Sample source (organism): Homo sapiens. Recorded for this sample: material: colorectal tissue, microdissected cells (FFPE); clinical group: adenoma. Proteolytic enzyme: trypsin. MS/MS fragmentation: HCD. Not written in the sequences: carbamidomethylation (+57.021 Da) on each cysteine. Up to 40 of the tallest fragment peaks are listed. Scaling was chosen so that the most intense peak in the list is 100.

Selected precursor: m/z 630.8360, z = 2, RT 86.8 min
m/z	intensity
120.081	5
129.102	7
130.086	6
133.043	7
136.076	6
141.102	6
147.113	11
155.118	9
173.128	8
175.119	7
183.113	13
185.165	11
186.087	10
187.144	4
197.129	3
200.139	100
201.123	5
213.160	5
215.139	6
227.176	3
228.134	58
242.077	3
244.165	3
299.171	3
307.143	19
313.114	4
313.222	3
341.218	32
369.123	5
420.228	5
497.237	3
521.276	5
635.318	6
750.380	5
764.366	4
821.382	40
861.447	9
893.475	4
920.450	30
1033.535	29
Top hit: NILVGENTLCK
Chance of being right: 99%
PTMs: only the fixed ones | Formula: C53H93N15O18S | Calculated monoisotopic mass: 1259.6544 Da | Error: +2.4 ppm | Share of listed intensity explained: 78% | Species: Homo sapiens | Measured neutral mass: 1259.657 Da | Residues whose order the peaks leave open: N1-I2
Peak annotations:
mz,ion
129.102,y1-H2O
130.086,y1-NH3
133.043,immonium C(cam)
147.113,y1
185.165,int LV-CO
187.144,int TL-CO
197.129,int TL-H2O
200.139,a2
213.160,int LV
215.139,int TL
227.176,int IL
228.134,b2
307.143,y2
313.222,a3
341.218,b3
420.228,y3
521.276,y4
635.318,y5
764.366,y6
821.382,y7
920.450,y8
1033.535,y9